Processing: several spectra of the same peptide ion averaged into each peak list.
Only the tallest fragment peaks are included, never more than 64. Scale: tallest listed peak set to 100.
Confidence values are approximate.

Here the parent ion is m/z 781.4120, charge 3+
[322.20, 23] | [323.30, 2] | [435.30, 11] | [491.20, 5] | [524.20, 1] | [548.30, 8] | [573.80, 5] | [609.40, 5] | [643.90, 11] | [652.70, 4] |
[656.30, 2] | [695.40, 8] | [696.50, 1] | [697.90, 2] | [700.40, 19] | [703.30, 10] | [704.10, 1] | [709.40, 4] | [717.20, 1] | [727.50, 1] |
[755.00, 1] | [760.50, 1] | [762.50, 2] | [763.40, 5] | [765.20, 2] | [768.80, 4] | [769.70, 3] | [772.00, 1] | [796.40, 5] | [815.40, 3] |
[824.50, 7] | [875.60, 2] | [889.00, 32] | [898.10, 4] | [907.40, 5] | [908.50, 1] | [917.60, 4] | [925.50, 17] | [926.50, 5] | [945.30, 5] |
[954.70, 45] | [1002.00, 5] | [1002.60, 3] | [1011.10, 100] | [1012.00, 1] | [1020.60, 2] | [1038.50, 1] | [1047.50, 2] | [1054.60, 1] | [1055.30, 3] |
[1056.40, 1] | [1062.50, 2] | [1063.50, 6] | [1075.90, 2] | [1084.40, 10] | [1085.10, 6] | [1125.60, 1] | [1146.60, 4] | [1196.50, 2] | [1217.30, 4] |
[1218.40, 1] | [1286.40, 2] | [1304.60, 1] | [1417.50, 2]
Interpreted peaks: 322.20 is y2, 435.30 is y3, 491.20 is b4, 548.30 is y4, 573.80 is b10²⁺, 609.40 is b11²⁺, 643.90 is b12-H2O²⁺, 652.70 is b12²⁺, 695.40 is y5, 696.50 is y5 13C, 700.40 is b13-H2O²⁺, 709.40 is b13²⁺, 768.80 is y13²⁺, 796.40 is y6, 815.40 is b15-H2O²⁺, 824.50 is b15²⁺, 889.00 is b16-H2O²⁺, 898.10 is b16²⁺, 907.40 is y7-H2O, 908.50 is y7-H2O 13C, 917.60 is y16-H2O²⁺, 925.50 is y7, 954.70 is b17²⁺, 1002.00 is b18-H2O²⁺, 1011.10 is b18²⁺, 1047.50 is b9, 1084.40 is b19²⁺, 1146.60 is b10, 1196.50 is y10, 1304.60 is b12
What it could be:
  SQFQPAM(ox)QLVASLETFLLFR, secure, 99%
Theoretical neutral mass: 2341.2140 Da
Explained intensity: 80%
Protein match: Tetra-spanning protein 1 (tts1, Q9Y7Z5)
Location: 166-185
Protein's organism: Schizosaccharomyces pombe
Order taken from the database: S1-Q4, P5-M7, Q8-L9

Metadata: Sample origin: Schizosaccharomyces pombe. The method of fragmentation was CID. Expect fragment mass errors of up to 0.5 m/z.